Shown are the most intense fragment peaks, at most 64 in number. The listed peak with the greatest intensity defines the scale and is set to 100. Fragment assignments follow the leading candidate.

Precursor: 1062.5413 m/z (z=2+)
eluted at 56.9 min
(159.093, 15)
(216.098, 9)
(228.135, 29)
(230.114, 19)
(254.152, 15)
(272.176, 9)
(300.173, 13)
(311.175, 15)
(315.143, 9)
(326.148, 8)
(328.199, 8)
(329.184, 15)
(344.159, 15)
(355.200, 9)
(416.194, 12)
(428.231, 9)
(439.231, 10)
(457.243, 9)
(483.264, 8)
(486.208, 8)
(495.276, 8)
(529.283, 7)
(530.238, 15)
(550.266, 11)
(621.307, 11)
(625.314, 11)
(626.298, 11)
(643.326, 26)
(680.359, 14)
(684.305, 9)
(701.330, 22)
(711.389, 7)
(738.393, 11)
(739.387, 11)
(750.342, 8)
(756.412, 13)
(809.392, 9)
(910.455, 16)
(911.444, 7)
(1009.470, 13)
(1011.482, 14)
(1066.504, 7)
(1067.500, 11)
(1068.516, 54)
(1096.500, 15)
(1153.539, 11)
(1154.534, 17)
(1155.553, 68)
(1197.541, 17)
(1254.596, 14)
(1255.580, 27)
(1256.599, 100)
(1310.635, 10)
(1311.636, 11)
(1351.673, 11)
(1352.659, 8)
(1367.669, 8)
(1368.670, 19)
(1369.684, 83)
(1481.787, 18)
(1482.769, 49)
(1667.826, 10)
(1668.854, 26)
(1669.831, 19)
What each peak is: none made
Putative peptide: no peptide assigned
Measured neutral mass: 2123.068 Da

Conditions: Peptides were produced with trypsin as the protease. The mass spectrometer used was Orbitrap Fusion Lumos, with HCD as the fragmentation method.